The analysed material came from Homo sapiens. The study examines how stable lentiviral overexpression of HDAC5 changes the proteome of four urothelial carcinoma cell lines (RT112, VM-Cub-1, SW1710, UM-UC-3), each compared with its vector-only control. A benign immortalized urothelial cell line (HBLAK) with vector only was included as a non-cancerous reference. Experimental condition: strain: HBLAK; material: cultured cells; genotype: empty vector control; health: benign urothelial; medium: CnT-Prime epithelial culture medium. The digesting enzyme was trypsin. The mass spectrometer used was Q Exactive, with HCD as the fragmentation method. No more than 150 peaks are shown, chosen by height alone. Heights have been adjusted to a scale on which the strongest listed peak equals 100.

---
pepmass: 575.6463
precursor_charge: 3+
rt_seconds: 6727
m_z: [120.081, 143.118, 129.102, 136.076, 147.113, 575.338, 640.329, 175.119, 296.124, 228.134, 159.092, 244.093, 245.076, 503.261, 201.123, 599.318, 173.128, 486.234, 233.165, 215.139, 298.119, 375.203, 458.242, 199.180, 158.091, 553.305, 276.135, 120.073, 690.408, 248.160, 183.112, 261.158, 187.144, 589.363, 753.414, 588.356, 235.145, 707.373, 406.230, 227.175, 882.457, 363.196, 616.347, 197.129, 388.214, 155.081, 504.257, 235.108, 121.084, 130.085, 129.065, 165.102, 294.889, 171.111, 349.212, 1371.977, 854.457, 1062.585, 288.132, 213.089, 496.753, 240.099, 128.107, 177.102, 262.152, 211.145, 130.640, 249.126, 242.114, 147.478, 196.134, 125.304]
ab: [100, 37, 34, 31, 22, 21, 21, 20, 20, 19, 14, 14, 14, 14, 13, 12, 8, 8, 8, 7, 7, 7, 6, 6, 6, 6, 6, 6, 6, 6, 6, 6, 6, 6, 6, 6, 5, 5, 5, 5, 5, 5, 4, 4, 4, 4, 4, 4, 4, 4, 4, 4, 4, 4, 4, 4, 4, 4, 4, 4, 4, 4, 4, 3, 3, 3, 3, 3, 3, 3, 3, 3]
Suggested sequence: (cam)-LGFAGLVQEISFGTTK 85%
PTMs: carbamidomethylation on the N-terminus | Formula: C79H125N19O24 | Calculated mass: 1723.9145 Da | Bonds covered: 12 of 15 | Protein match: T-complex protein 1 subunit epsilon (CCT5, P48643) | Residues: 353-368 | Precursor neutral mass: 1723.917 Da | Order not fixed by the main ion series: A4-G5, V7-Q8, S11-F12
Peak assignments: 120.081 (immonium F), 121.084 (immonium F 13C), 129.065 (int(AG)), 129.102 (y1-H2O), 130.085 (y1-NH3), 143.118 (a1), 147.113 (y1), 171.111 (b1), 173.128 (int(IS-CO)), 183.112 (int(IS-H2O)), 201.123 (int(IS)), 228.134 (b2), 235.108 (int(SF)), 248.160 (y2), 276.135 (int(GFA)), 349.212 (y3), 375.203 (b3), 406.230 (y4), 496.753 (y9-H2O++), 503.261 (b5), 616.347 (b6), 640.329 (y6), 753.414 (y7), 882.457 (y8)